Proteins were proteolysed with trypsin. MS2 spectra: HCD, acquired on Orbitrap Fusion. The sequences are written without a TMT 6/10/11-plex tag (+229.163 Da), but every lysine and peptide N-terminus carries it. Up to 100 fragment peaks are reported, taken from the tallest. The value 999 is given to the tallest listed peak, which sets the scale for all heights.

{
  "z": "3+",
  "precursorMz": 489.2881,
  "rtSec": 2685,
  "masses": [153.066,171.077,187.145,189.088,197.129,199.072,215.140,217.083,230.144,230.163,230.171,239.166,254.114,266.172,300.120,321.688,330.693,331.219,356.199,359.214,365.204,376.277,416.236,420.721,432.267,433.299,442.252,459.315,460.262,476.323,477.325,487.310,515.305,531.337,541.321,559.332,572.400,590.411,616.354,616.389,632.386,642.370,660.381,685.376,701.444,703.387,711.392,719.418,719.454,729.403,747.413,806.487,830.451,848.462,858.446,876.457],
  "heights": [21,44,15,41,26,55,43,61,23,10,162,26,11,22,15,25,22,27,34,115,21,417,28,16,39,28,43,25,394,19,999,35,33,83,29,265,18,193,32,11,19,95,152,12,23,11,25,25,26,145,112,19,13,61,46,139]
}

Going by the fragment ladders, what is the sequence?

For the precursor at m/z 489.2881 in charge state 3+, the neutral mass is 1464.842 Da.

For the y series, read from the C-terminus and start from water plus a proton (19.018):
y1 376.277: +357.259 = K(+229.16)
y2 477.325: +101.048 = T
y3 590.411: +113.086 = L/I
y4 719.454: +129.043 = E
y5 806.487: +87.033 = S
MH+ minus the last y ion: 659.36 = a gap, left open

b series, read from the N-terminus, starting from a proton (1.007):
b1 359.214: +358.207 = E with the terminal +229.16
b2 460.262: +101.048 = T
b3 559.332: +99.070 = V
b4 660.381: +101.049 = T
b5 747.413: +87.032 = S
b6 876.457: +129.044 = E
The last b ion falls 571.38 short of MH+ minus water, which corresponds to a gap, left open

Peptide: ETVTSEITK | calculated mass: 1464.844 Da. The masses do not tell L from I, so that choice is not read from the ladders.

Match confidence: high, 99%
Annotation:
477.325 y2
376.277 y1
460.262 b2
559.332 b3
590.411 y3
230.171 tag ion
660.381 b4
729.403 b5-H2O
876.457 b6
359.214 b1
747.413 b5
642.370 b4-H2O
531.337 a3
217.083 SE internal
848.462 a6
199.072 SE-H2O internal
858.446 b6-H2O
171.077 TS-H2O internal
442.252 b2-H2O
215.140 IT internal
189.088 TS internal
432.267 a2
541.321 b3-H2O
331.219 a1
719.454 y4
239.166 y2++
197.129 IT-H2O internal
459.315 y2-H2O
719.418 a5
701.444 y4-H2O
806.487 y5
632.386 a4
572.400 y3-H2O
187.145 IT-CO internal
230.163 y2-H2O++